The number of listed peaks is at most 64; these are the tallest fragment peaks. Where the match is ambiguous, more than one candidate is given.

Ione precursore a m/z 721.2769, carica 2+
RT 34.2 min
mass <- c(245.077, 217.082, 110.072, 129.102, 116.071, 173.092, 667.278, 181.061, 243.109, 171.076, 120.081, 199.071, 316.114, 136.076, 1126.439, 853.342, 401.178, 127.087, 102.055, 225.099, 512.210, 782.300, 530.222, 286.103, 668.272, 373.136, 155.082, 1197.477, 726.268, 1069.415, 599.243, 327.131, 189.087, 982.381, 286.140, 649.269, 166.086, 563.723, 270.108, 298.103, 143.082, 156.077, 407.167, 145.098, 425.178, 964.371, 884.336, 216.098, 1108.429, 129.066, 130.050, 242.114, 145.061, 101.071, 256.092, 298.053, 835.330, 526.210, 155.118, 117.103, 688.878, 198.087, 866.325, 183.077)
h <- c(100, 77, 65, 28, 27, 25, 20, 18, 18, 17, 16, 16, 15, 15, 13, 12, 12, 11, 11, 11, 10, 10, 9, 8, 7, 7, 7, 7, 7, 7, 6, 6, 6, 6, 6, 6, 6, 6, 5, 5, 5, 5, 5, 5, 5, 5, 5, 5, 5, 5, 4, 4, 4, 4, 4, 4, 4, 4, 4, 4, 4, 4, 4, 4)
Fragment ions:
101.071  int(AG-CO)
102.055  imm(E)
110.072  imm(H)
129.066  int(AG)
145.061  int(GS)
198.087  int(AGS-H2O)
216.098  int(AGS)
217.082  a2
225.099  y2-H2O
243.109  y2
245.077  b2
298.103  b3-H2O
316.114  b3
373.136  b4
401.178  y4
425.178  int(HEGT)
512.210  y5-H2O
526.210  y10-H2O 2+
530.222  y5
563.723  y11 2+
599.243  y12 2+
649.269  y6-H2O
667.278  y6
782.300  y7
835.330  y8-H2O
853.342  y8
964.371  y9-H2O
982.381  y9
1069.415  y10
1108.429  y11-H2O
1126.439  y11
1197.477  y12
Ranked matches:
* DEAGSEADHEGTHS (prob. 0.99)
Calculated monoisotopic mass: 1440.5389 Da | Explained intensity: 62% | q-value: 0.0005 | Protein match: Fibrinogen alpha chain (FGA, P02671) | Protein positions: 605-618 | Organism: Homo sapiens | Observed mass: 1440.539 Da

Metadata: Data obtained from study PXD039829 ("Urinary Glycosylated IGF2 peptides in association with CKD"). Biological source: Homo sapiens. Experimental condition: material: urine; method: CE-MS/MS, Orbitrap Velos, positive mode, HCD. The peptides were not produced by a protease digestion step.